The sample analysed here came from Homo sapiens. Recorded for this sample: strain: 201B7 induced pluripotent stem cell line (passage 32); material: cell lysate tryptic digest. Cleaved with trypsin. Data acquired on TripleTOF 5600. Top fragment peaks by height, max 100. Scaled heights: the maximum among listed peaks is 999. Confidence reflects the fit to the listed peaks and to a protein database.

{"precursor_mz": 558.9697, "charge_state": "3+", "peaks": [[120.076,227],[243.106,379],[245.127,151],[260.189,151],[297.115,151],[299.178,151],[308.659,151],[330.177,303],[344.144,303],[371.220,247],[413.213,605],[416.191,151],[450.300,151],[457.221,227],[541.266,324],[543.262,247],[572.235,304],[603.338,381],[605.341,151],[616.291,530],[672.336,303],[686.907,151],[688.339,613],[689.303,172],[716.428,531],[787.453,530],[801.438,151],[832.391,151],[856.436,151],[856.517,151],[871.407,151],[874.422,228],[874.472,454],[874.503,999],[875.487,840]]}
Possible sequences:
#1 NQAVQFISALVDELK (confident)
Modified residues: none | Theoretical neutral mass: 1673.8988 Da | Precursor error: -6.9 ppm | Intensity explained: 46% | Bonds covered: 8 of 14 | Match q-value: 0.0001 | Protein: Condensin-2 complex subunit D3 (NCAPD3, P42695) | Protein's organism: Homo sapiens | Order not fixed by the main ion series: N1-Q2, A3-V4, V11-K15
Peak identities: b2 (243.106), b3-NH3 (297.115), int VDE (344.144), b4 (413.213), b5 (541.266), y5 (603.338), b6 (688.339), y6 (716.428), y7 (787.453), b7 (801.438), y8 (874.503)